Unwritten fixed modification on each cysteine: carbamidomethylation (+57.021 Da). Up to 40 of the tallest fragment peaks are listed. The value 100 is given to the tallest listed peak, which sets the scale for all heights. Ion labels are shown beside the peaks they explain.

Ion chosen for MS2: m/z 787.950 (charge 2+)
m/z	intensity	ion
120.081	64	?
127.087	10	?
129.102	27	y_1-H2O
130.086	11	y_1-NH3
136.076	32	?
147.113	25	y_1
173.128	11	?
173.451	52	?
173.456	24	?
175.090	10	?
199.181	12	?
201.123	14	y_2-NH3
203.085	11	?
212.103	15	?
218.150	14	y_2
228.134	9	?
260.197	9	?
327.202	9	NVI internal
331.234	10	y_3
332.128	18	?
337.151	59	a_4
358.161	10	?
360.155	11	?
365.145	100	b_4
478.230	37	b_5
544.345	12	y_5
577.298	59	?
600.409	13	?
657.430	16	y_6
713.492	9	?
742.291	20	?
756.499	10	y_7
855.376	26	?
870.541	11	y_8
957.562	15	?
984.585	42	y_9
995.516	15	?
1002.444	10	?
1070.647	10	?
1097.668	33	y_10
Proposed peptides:
1) GGDLLINNVINVIAK with a sodium ion in place of a proton (+21.982 Da); the site is not settled, 90%
From protein: Citrate lyase alpha chain (citF, A0AA86DYS8) | Protein positions: 63-77 | Protein's organism: Sulfurospirillum multivorans

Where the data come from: Species in the dataset: Sulfurospirillum multivorans and Sulfurospirillum cavolei NBRC 109482. Experimental condition: material: cells; extract: crude extract, short SDS gel cleanup. The proteins had been digested by trypsin. Precursors were fragmented using HCD; instrument: Orbitrap Fusion.